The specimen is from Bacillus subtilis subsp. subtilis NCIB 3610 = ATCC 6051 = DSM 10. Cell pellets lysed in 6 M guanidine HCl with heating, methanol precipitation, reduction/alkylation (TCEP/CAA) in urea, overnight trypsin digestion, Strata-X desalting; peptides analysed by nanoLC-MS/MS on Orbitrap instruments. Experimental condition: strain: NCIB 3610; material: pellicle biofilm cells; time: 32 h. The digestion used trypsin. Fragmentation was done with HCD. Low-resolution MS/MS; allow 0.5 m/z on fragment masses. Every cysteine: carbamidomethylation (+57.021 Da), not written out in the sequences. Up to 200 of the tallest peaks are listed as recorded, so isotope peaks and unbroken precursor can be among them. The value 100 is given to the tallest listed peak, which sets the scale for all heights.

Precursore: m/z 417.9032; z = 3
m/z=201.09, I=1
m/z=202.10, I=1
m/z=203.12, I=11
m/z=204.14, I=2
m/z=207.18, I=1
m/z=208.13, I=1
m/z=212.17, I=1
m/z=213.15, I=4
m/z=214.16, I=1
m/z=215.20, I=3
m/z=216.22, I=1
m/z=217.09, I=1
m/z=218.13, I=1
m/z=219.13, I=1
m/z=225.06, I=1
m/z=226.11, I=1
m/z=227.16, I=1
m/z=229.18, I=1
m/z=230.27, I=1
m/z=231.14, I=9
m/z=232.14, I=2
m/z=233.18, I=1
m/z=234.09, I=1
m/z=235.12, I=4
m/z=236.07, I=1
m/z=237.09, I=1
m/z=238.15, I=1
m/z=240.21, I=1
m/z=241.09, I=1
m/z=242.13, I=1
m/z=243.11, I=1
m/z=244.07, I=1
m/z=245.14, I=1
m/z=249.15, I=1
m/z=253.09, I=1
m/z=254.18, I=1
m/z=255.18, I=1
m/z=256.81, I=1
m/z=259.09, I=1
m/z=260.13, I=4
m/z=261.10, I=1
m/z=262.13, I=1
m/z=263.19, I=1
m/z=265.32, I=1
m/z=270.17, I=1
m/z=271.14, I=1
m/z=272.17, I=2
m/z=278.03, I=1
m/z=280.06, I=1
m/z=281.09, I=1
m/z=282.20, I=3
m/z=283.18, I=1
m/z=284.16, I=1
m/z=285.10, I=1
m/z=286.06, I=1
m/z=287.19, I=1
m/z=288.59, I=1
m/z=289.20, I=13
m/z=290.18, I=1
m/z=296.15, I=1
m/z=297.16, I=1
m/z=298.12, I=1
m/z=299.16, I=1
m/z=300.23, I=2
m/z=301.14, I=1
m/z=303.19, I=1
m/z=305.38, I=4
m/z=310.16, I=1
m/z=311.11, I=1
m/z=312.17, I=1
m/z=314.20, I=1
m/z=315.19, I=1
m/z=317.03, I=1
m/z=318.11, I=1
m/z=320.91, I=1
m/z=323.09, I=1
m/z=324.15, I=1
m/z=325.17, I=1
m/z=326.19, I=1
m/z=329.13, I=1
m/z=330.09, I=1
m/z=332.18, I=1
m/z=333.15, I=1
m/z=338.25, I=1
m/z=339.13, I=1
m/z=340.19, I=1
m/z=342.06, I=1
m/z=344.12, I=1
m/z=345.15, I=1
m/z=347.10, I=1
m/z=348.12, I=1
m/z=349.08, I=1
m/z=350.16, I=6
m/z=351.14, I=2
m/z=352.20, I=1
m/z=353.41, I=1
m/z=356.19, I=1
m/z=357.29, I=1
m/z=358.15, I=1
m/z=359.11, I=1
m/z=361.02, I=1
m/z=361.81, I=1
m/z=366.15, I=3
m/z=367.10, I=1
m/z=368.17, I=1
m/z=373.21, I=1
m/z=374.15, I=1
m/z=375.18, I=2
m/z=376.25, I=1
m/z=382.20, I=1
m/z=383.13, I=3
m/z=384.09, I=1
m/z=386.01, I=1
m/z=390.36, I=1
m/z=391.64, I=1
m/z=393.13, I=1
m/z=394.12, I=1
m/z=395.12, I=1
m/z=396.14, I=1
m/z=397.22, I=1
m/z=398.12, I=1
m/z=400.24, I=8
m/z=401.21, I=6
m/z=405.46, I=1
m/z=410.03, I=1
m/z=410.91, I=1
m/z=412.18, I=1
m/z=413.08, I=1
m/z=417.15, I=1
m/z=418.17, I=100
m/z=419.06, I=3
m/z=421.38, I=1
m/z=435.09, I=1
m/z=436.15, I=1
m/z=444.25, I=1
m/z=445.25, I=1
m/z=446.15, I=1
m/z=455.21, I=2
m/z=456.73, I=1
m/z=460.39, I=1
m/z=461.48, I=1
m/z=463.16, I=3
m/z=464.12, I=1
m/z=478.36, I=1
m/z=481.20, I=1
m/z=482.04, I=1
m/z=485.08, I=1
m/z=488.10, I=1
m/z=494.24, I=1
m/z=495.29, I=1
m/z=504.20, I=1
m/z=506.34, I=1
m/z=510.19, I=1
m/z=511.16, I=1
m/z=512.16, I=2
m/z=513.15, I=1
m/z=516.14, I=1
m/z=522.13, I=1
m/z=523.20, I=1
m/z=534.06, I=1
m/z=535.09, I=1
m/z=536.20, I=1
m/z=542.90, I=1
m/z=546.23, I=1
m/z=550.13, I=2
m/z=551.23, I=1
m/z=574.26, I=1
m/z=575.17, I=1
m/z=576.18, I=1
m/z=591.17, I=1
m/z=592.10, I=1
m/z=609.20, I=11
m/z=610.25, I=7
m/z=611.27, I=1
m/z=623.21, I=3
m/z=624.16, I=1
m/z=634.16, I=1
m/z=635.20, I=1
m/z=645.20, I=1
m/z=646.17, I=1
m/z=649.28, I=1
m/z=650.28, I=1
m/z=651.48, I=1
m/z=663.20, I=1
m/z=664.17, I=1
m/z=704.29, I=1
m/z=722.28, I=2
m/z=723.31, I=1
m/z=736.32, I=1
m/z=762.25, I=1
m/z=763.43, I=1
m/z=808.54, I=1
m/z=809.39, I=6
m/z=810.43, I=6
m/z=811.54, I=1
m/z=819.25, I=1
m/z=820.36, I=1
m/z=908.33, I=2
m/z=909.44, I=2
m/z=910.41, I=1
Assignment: TEIVSLPHDIK (0.99)
Mods: none
Monoisotopic mass: 1250.6871 Da
Error: +0.6 ppm
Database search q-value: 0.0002
Peak annotations:
  260.13 y2 +IK
  375.18 y3 +D
  512.16 y4 +H
  609.20 y5 +P
  305.38 y5 2+
  722.28 y6 +L
  809.39 y7 +S
  908.33 y8 +V
  455.21 y8 2+
  231.14 b2 +TE
  344.12 b3 +I
  243.11 y2-NH3
  203.12 a2
  513.15 y4 iso1
  723.31 y6 iso1